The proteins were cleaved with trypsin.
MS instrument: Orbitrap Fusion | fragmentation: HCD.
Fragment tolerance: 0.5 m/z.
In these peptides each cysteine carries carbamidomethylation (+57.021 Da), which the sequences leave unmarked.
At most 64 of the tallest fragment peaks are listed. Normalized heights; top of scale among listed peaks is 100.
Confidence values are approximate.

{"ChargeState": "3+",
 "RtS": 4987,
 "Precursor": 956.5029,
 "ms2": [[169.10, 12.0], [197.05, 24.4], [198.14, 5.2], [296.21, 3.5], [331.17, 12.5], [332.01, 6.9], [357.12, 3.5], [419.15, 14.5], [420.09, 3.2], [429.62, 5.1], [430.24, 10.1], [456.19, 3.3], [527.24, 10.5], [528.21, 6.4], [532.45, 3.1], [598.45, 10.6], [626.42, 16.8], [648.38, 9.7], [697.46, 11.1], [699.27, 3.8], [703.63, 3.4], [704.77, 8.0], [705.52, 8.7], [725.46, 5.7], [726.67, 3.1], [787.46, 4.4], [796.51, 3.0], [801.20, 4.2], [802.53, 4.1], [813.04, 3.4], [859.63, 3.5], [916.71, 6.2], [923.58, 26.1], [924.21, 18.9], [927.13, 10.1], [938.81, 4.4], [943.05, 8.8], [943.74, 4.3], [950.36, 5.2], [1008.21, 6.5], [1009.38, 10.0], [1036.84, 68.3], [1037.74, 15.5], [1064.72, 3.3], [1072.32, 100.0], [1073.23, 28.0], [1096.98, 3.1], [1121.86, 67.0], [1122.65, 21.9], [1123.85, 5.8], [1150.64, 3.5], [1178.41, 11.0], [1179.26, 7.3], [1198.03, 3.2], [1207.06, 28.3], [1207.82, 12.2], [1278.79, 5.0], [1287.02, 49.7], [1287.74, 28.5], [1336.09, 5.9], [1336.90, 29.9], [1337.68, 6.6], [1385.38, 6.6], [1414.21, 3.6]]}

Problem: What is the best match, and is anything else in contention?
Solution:
* VPVCGLVAGYNLSELPAGPDRSPVLMR (99%)

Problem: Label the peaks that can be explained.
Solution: 1072.32 y20++, 1036.84 y19++, 1121.86 y21++, 1287.02 y24++, 1207.06 y23++, 923.58 y26+++, 197.05 b2, 626.42 b6, 419.15 y3, 169.10 a2, 1178.41 y22++, 430.24 y7++, 648.38 y12++, 704.77 y13++, 1008.21 y18++, 1336.09 y25++, 725.46 b7, 296.21 b3, 813.04 y15++, 456.19 b4, 420.09 y3 isotope, 796.51 b8

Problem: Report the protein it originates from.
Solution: NADP-dependent oxidoreductase (KEC54_12680, A0AAX3WN35), residues 241 to 267; it is shared, with other genes numbering 2.

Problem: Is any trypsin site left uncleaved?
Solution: Yes, 1; the enzyme did not cut after R21.